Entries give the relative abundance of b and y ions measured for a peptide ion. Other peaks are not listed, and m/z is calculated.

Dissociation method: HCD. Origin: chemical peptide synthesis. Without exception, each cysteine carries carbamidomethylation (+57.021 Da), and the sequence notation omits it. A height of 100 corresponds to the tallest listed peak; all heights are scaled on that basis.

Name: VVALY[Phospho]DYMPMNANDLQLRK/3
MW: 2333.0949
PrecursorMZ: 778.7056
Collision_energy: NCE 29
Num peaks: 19
147.113 8 y1
199.144 68 b2
270.181 44 b3
303.214 11 y2
383.265 8 b4
536.299 7 y9^2
650.346 100 y11^2
657.441 12 y5
715.866 37 y12^2
797.397 25 y13^2
854.911 29 y14^2
886.510 13 y7
957.548 14 y8
976.426 51 y15^2
1032.968 27 y16^2
1068.486 74 y17^2
1071.591 20 y9
1202.631 9 y10
1299.684 62 y11

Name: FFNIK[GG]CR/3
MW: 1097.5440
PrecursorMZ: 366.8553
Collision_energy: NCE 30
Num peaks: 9
175.119 28 y1
295.144 17 b2
335.150 100 y2
345.689 18 y4^2
409.187 19 b3
522.271 4 b4
577.287 78 y3
690.372 53 y4
804.414 14 y5

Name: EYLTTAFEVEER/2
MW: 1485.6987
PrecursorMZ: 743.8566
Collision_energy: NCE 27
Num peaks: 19
175.119 9 y1
293.113 100 b2
304.162 17 y2
404.695 1 y6^2
406.197 22 b3
433.204 21 y3
490.738 3 y8^2
507.245 10 b4
532.273 27 y4
541.262 3 y9^2
597.804 2 y10^2
608.293 1 b5
661.315 48 y5
679.330 4 b6
808.384 100 y6
879.421 82 y7
980.468 89 y8
1081.516 99 y9
1194.600 36 y10

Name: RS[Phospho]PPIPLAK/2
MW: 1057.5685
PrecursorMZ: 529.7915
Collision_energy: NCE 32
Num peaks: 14
147.113 30 y1
218.150 48 y2
316.152 3 b5^2
324.107 75 b2
331.234 5 y3
364.678 14 b6^2
428.287 61 y4
518.212 2 b4
541.371 2 y5
631.296 100 b5
638.424 3 y6
735.476 54 y7
841.433 21 b7
912.470 15 b8

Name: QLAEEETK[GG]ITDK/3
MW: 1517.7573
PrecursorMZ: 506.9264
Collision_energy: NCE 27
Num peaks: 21
147.113 24 y1
242.150 13 b2
262.140 38 y2
313.187 5 b3
359.708 21 y5^2
363.187 87 y3
410.232 39 y6^2
442.230 4 b4
474.753 7 y7^2
476.271 100 y4
522.254 2 b8^2
539.275 25 y8^2
571.272 6 b5
603.796 20 y9^2
639.315 64 y10^2
695.857 6 y11^2
700.315 6 b6
718.409 45 y5
819.457 49 y6
948.500 24 y7
1077.542 20 y8

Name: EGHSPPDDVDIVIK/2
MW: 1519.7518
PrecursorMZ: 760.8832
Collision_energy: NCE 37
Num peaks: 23
147.113 50 y1
260.197 48 y2
324.130 100 b3
359.265 17 y3
411.162 48 b4
418.164 4 b8^2
472.349 17 y4
507.279 6 y9^2
508.215 5 b5
525.212 12 b10^2
555.806 13 y10^2
587.376 10 y5
686.445 7 y6
720.295 4 b7
801.472 6 y7
835.322 12 b8
934.390 4 b9
1013.551 12 y9
1049.417 49 b10
1110.604 64 y10
1162.501 15 b11
1197.636 13 y11
1261.570 5 b12

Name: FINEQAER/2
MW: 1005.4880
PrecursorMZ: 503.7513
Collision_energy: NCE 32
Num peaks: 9
175.119 7 y1
261.160 12 b2
304.162 2 y2
373.675 1 y6^2
375.199 10 y3
503.257 13 y4
632.304 14 b5
746.343 100 y6
859.427 8 y7

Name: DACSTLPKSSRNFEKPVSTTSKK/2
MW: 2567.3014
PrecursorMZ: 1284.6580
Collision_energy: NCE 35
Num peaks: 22
147.113 4 y1
275.208 8 y2
347.102 47 b3
362.240 20 y3
463.287 29 y4
535.182 8 b5
564.335 23 y5
648.266 7 b6
651.367 51 y6
683.372 7 y12^2
847.488 100 y8
861.417 18 b15^2
959.478 15 b17^2
961.029 74 y17^2
975.583 31 y9
1017.571 17 y18^2
1104.042 9 b20^2
1111.611 7 y20^2
1147.558 10 b21^2
1203.579 11 b11
1211.605 66 b22^2
1227.145 51 y22^2

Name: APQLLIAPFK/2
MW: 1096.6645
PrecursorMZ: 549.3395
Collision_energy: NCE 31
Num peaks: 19
147.113 18 y1
169.097 25 b2
294.181 7 y2
297.156 17 b3
344.723 1 y6^2
391.234 79 y3
410.240 20 b4
462.271 53 y4
465.295 2 y8^2
513.821 100 y9^2
523.324 17 b5
575.355 36 y5
636.408 10 b6
688.439 55 y6
707.445 6 b7
801.523 70 y7
929.582 39 y8
951.566 2 b9
1026.635 4 y9